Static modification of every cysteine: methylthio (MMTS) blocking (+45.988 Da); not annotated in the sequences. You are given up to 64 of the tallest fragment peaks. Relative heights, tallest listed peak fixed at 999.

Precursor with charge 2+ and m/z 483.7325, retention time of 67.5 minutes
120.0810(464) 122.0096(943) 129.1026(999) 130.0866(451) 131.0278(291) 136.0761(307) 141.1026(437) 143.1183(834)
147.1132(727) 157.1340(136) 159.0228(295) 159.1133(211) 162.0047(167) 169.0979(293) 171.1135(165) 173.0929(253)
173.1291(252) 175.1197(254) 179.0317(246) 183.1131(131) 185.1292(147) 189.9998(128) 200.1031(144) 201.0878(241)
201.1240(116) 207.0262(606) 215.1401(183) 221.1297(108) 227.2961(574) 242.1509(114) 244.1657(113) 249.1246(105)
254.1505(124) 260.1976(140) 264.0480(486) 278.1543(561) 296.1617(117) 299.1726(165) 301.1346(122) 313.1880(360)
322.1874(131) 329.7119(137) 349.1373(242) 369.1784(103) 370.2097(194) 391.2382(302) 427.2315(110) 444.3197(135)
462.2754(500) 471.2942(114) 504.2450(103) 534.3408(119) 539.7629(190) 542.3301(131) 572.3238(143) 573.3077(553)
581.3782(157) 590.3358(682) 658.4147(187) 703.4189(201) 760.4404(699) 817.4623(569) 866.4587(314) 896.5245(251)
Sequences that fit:
- CGGIQALMK (prob. 99%)
Formula: C39H71N11O11S3 | Error: +0.8 ppm | Share of listed intensity explained: 57% | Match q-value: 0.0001 | Order not shown by the fragments: none
Peak labels:
a1+ 122.0096
y1-H2O+ 129.1026
y1-NH3+ 130.0866
internal GI-CO 143.1183
y1+ 147.1132
internal AL-CO 157.1340
internal GI 171.1135
a2+ 179.0317
internal AL 185.1292
internal QA 200.1031
b2+ 207.0262
internal IQ 242.1509
b3+ 264.0480
y2+ 278.1543
internal GIQ 299.1726
internal IQA 313.1880
internal GIQA 370.2097
y3+ 391.2382
y4+ 462.2754
y5-NH3+ 573.3077
y5+ 590.3358
y6+ 703.4189
y7+ 760.4404
y8+ 817.4623

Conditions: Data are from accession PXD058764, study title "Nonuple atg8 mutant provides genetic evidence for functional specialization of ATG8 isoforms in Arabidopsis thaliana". Sample: Arabidopsis thaliana. Conditions of this sample: strain: Col-0; material: seedlings, 7-day-old; extract: streptavidin pull-down of biotinylated proteins, on-bead trypsin digest. The digest was prepared with trypsin. Note that the data were acquired on Orbitrap Exploris 480 with HCD fragmentation.